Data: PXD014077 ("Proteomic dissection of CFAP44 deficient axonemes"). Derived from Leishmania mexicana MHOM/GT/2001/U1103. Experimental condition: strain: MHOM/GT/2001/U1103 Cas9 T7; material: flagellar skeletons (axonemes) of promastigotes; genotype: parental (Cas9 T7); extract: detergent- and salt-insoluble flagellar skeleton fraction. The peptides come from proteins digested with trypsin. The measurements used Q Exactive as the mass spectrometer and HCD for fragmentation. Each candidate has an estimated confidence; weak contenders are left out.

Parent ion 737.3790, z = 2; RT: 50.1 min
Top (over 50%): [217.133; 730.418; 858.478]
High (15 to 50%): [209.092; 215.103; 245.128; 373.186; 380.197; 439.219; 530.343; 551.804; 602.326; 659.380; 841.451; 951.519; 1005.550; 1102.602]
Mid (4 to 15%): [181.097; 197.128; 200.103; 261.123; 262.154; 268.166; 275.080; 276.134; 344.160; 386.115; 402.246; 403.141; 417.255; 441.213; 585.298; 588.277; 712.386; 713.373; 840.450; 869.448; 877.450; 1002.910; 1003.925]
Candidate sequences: {"[Gln->pyro-Glu]-QPYPFQAEINRK": "high, 99%"}
PTMs: cyclisation to pyroglutamate on the N-terminus | Error: +1.5 ppm | Cleavages seen: 8 of 11 | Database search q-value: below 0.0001 | Protein: Uncharacterized protein (LMXM_28_0740, E9AZN6) | Taxon: Leishmania mexicana | Measured neutral mass: 1472.743 Da | Residues the ladder does not order: Q1-P2, N10-K12
Identified fragments: 730.418 [y6]; 858.478 [y7]; 217.133 [internal-PF-CO]; 1005.550 [y8]; 1102.602 [y9]; 841.451 [y7-NH3]; 373.186 [internal-PFQ]; 530.343 [y4]; 245.128 [internal-PF]; 659.380 [y5]; 551.804 [y9²⁺]; 209.092 [b2]; 181.097 [a2]; 417.255 [y3]; 344.160 [a3]; 200.103 [internal-QA]; 276.134 [internal-FQ]; 261.123 [internal-PY]